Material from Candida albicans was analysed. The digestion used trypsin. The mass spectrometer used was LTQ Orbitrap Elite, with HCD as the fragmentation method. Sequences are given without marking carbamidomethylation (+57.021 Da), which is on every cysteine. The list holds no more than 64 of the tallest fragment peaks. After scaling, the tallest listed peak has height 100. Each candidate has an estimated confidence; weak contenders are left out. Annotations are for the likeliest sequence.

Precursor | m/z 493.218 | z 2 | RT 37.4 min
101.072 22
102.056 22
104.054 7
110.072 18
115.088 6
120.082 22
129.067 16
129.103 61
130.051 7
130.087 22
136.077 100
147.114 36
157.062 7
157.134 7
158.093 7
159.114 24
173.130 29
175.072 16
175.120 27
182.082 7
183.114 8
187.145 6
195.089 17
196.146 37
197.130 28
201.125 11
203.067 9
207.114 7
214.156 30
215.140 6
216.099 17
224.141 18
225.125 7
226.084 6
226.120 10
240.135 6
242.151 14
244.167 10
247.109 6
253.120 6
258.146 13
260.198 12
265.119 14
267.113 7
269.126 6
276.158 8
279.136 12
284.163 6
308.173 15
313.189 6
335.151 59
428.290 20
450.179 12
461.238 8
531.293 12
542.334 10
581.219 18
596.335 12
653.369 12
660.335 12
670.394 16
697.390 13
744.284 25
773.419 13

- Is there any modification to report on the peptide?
  No.

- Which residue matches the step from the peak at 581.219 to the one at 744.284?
  They sit 163.065 apart, and that matches tyrosine (Y) (residue mass 163.063).

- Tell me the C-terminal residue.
  Arginine (R)

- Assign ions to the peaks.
    175.120 y1+
  335.151 y2+
  450.179 y3+
  581.219 y4+
  744.284 y5+
  242.151 b2+
  158.093 y1-NH3+
  224.141 b2-H2O+
  225.125 b2-NH3+
  101.072 a1+
  214.156 a2+
  104.054 immonium M
  136.077 immonium Y

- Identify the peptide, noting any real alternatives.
  1) QLYMDCR, probability 99%

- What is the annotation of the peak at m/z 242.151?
  Ion b2+ is the peak at m/z 242.151: the first 2 residues (QL), charge 1+.

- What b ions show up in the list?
  b2.

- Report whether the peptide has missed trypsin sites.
  None present.

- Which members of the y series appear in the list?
  y1, y2, y3, y4 and y5.